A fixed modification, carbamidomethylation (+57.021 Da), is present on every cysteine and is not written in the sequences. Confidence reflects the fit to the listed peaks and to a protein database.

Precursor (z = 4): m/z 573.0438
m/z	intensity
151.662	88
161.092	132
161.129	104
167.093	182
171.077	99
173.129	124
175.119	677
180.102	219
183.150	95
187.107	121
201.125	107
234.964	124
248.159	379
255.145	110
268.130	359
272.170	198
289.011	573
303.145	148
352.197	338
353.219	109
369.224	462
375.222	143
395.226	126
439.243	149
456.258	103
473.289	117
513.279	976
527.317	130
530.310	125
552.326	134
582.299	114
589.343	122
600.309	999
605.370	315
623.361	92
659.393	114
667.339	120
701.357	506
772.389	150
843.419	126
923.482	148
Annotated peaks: y1 = 175.119; y2-NH3 = 255.145; y2 = 272.170; b2-NH3 = 303.145; y3-NH3 = 352.197; y3 = 369.224; y4 = 456.258; y5 = 513.279; b4 = 530.310; y6-H2O = 582.299; y6 = 600.309; y7 = 701.357; y8 = 772.389; y9 = 843.419; b8 = 923.482
Potential peptides: {"YRPLHNAASHEGLAATSGSPPR": 0.99}
PTMs: none
Chemical formula: C98H153N33O31
Monoisotopic mass: 2288.1410 Da
Precursor mass error: +2.2 ppm
Bond coverage: 11 of 21
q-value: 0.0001
Species: Mus musculus
Neutral mass: 2288.146 Da

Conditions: The sample material stems from Mus musculus. The proteins had been digested by trypsin. How were the spectra acquired? On Q Exactive, using HCD.